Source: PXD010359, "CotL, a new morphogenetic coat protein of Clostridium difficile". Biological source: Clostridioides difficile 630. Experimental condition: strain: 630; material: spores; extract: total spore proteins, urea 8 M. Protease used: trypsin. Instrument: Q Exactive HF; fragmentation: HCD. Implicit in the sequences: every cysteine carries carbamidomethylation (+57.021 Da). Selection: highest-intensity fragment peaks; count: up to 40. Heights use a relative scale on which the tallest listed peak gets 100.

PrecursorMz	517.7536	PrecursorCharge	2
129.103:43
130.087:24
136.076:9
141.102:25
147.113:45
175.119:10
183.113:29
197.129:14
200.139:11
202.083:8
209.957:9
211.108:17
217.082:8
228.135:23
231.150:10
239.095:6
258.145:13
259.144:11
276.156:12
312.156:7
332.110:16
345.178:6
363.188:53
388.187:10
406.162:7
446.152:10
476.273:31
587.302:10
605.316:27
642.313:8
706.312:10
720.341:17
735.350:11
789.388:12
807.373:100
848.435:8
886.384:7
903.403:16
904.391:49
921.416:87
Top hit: INSDELSEK
Estimated confidence: 0.50
Other possibilities: INSDEISEK - 0.50
Precursor neutral mass: 1033.493 Da
Peak annotations for the leading candidate: 129.10 y1-18 | 130.09 y1-17 | 147.11 y1 | 200.14 a2 | 202.08 internal-NS | 211.11 b2-17 | 217.08 internal-SE | 228.14 b2 | 258.15 y2-18 | 276.16 y2 | 332.11 internal-SDE | 345.18 y3-18 | 363.19 y3 | 446.15 internal-NSDE | 476.27 y4 | 587.30 y5-18 | 605.32 y5 | 720.34 y6 | 807.37 y7 | 903.40 y8-18 | 904.39 y8-17 | 921.42 y8